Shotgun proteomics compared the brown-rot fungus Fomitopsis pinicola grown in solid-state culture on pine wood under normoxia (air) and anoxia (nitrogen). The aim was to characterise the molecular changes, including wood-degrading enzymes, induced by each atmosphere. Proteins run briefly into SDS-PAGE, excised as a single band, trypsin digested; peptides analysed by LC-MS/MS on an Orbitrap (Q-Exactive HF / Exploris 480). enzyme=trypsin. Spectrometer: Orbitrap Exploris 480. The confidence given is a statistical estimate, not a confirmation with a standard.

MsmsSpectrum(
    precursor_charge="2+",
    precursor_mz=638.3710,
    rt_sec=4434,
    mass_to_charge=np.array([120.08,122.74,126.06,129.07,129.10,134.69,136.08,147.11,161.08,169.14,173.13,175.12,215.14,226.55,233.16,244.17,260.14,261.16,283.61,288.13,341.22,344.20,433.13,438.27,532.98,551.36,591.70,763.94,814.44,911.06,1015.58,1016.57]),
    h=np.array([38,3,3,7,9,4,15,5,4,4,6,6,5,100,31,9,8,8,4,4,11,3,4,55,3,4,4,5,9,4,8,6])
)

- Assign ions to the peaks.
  {"y1": 147.11, "y2": 244.17, "y3": 341.22, "y4": 438.27, "y5": 551.36, "y9": 1015.58, "b2": 261.16, "y1-H2O": 129.10, "b3-H2O": 344.20, "a2": 233.16, "int(IT)": 215.14, "immonium F": 120.08, "immonium Y": 136.08}

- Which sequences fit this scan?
  FITSYLLPPPK [near certain]

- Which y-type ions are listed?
  y1, y2, y3, y4, y5 and y9.

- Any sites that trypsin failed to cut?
  Missed cleavages: none.